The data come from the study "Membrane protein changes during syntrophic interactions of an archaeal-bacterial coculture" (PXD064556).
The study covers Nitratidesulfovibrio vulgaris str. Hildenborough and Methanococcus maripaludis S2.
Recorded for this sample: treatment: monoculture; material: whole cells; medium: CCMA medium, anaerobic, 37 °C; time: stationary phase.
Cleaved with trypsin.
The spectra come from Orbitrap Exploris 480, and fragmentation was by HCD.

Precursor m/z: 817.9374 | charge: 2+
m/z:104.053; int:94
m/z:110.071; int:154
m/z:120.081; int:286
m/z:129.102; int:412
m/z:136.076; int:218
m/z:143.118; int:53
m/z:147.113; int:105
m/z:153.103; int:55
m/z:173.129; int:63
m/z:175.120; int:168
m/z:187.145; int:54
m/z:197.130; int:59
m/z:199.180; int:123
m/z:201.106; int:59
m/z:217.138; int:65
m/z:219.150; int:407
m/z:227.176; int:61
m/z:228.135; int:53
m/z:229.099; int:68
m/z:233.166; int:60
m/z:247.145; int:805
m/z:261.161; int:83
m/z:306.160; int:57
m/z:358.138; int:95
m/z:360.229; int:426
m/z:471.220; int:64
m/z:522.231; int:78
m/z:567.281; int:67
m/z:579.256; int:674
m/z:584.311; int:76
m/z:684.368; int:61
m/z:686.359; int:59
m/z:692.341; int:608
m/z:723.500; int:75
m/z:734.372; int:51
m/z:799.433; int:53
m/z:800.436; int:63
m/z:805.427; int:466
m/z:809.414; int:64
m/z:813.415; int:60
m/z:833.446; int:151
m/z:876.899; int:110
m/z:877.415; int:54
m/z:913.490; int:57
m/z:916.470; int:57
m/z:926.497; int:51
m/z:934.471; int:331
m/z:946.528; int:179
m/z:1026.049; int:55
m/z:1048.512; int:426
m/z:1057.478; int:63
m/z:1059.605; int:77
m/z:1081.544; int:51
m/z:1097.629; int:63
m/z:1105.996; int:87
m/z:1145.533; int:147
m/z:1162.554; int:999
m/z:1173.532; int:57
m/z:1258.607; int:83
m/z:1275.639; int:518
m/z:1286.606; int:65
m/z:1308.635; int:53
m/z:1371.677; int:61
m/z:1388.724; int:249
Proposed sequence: VFLLNNEIIGSMER
Estimated probability: 0.99
Elemental formula: C72H119N19O22S
Precursor error: +6.4 ppm
Share of listed intensity explained: 71%
Backbone bonds with an ion: 10 of 13
Protein match: Ribosomal protein S6 modification enzyme (Glutaminyl transferase) related (MMP1600, Q6LWV4)
Organism: Methanococcus maripaludis
Observed mass: 1633.860 Da
Peak labels: imm(M) 104.053 | imm(F) 120.081 | y1 175.120 | LL-CO internal 199.180 | a2 219.150 | LL internal 227.176 | LN internal 228.135 | FL-CO internal 233.166 | b2 247.145 | FL internal 261.161 | NNE internal 358.138 | b3 360.229 | LNNE internal 471.220 | y4 522.231 | y5 579.256 | b6-NH3 684.368 | y6 692.341 | y7 805.427 | prec-NH3 2+ 809.414 | b7-NH3 813.415 | b8-NH3 926.497 | y8 934.471 | y9 1048.512 | y10-NH3 1145.533 | y10 1162.554 | y11-NH3 1258.607 | y11 1275.639 | y12 1388.724